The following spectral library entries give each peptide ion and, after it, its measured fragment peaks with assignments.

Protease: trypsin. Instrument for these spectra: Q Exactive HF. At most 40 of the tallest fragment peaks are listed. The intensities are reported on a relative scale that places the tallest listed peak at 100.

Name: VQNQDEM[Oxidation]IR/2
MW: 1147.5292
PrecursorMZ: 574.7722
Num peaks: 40
129.102 100
130.086 13
136.063 11
136.075 15
147.112 13
155.081 9
156.077 17
157.108 9 y(1)-H2O
158.092 13 y(1)-NH3
159.077 9
173.091 10
173.128 12
175.119 58 y(1)
187.071 14
194.080 10
197.103 8
211.107 19 b(2)-NH3
218.634 8
225.098 8
226.082 9
228.134 21 b(2)
235.119 8
243.108 8
244.166 10
255.144 8
258.145 8
288.203 13 y(2)
390.210 11
435.240 10 y(3)
500.281 18 y(4)-CH4SO
505.232 9
564.279 8 y(4)
615.303 13
679.307 14 y(5)
743.360 11
840.383 9
857.409 61 y(7)-CH4SO
871.431 8
921.405 18 y(7)
968.441 13
Match confidence: secure

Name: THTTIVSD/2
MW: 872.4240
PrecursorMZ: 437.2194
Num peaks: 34
120.080 14
129.102 48
130.087 20
134.045 59 y(1)
136.076 25
141.066 18
147.113 17
156.076 21
175.119 36
185.092 17
195.089 25
195.724 13
203.066 22 y(2)-H2O
205.063 16
213.084 11
215.140 18 internal-TI
221.077 78 y(2)
221.098 15
227.115 17
239.114 100 b(2)
261.030 12
292.571 13
302.840 23
322.148 23 b(3)-H2O
340.161 32 b(3)
340.827 12
350.149 13
405.188 25
423.198 44 b(4)-H2O
424.194 12
441.209 33 b(4)
518.275 15
536.283 34 b(5)-H2O
550.330 12
Match confidence: secure